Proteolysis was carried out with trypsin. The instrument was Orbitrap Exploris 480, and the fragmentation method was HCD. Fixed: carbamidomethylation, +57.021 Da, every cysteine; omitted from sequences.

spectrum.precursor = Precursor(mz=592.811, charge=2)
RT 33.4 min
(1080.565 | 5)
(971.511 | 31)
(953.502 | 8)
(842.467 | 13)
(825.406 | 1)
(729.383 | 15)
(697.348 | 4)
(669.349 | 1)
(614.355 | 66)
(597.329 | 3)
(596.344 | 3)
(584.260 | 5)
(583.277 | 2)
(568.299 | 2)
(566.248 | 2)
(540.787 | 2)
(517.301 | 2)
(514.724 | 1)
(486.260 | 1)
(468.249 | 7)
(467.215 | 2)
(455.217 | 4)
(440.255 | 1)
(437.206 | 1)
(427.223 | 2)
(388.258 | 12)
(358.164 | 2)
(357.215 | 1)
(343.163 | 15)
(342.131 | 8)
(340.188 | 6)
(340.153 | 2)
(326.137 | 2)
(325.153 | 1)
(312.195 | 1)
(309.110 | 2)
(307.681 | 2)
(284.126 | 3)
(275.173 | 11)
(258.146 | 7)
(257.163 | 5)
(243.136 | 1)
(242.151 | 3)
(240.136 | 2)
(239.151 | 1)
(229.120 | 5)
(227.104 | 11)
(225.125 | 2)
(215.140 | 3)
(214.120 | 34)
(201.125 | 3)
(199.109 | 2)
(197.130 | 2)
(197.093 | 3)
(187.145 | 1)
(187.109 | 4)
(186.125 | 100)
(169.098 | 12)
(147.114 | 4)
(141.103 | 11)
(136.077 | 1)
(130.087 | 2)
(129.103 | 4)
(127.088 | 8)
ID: NVEIDPEIQK (0.99)
Chemical formula: C51H85N13O19; Monoisotopic mass: 1183.6085 Da; Intensity explained: 83%; Backbone bonds with an ion: 8 of 9; Residues the ladder does not order: N1-V2
Fragment assignments:
129.10: y(1)-H2O
130.09: y(1)-NH3
147.11: y(1)
186.13: a(2)
197.09: b(2)-NH3
199.11: int. PE-CO
201.13: int. VE-CO
214.12: b(2)
215.14: int. EI-CO
225.13: int. EI-H2O
227.10: int. PE
229.12: int. VE
242.15: int. IQ
243.14: int. EI
257.16: y(2)-H2O
258.15: y(2)-NH3
275.17: y(2)
307.68: y(5)^2+
325.15: b(3)-H2O
326.14: b(3)-NH3
340.15: int. EID-H2O
340.19: int. PEI
342.13: int. DPE
343.16: b(3)
358.16: int. EID
388.26: y(3)
455.22: int. EIDP
468.25: int. PEIQ
486.26: y(8)^2+
517.30: y(4)
596.34: y(5)-H2O
597.33: y(5)-NH3
614.36: y(5)
729.38: y(6)
842.47: y(7)
953.50: y(8)-H2O
971.51: y(8)